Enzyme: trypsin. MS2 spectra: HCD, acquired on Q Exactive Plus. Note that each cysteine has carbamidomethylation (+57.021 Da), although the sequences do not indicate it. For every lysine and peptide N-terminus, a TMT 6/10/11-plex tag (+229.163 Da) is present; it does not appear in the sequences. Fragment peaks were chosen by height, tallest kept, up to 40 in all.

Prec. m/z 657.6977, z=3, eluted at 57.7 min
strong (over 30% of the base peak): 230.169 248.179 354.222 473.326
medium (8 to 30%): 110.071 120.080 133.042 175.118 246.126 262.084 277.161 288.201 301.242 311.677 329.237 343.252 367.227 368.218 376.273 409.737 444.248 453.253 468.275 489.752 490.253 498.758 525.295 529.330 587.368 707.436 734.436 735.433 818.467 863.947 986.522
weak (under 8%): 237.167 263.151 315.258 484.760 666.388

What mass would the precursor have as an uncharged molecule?
Take the m/z, subtract 1.00728, multiply what remains by 3, and you get 1970.071 Da.

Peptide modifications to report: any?
No.

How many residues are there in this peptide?
13 residues.

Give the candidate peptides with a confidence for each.
HTGPITCLQFNPK [very strong]

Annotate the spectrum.
110.07: immonium H, 120.08: immonium F, 133.04: immonium C(cam), 230.17: cleaved tag, 237.17: y2^2, 262.08: internal TC, 263.15: b3^2, 311.68: b4^2, 367.23: b1, 368.22: b5^2, 376.27: y1, 409.74: b6-H2O^2, 468.28: b2, 473.33: y2, 489.75: b7-H2O^2, 490.25: b7-H2O^2 13C, 498.76: b7^2, 525.30: b3, 587.37: y3, 707.44: a5, 734.44: y4, 735.43: b5, 818.47: b6-H2O

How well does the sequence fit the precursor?
With a calculated m/z of 657.7011, the error comes to -5.1 ppm.

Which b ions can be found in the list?
b1, b2, b3, b4, b5 and b7.